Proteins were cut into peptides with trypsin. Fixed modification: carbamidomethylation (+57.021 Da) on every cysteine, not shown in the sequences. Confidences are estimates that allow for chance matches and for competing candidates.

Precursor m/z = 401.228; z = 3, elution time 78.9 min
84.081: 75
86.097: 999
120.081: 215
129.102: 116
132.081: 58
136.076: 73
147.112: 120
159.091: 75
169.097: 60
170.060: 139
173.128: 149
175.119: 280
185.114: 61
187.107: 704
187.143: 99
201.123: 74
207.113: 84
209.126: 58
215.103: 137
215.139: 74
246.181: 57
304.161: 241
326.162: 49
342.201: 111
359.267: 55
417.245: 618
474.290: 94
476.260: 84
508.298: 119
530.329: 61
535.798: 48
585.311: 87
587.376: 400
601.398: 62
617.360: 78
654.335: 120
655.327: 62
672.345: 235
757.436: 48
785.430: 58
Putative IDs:
1) WRLESIIER [very strong]
Modified residues: none
Elemental formula: C54H88N16O15
Calculated monoisotopic mass: 1200.6615 Da
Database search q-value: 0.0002
What each peak is:
m/z 175.119: y1+ +R
m/z 304.161: y2+ +E
m/z 417.245: y3+ +I
m/z 209.126: y3++
m/z 530.329: y4+ +I
m/z 617.360: y5+ +S
m/z 508.298: y8++ +RLE
m/z 585.311: b4+
m/z 672.345: b5+ +S
m/z 785.430: b6+ +I
m/z 326.162: b2-NH3+
m/z 654.335: b5-H2O+
m/z 757.436: a6+
m/z 173.128: internal-SI-CO
m/z 201.123: internal-SI
m/z 86.097: immonium L/I
m/z 159.091: immonium W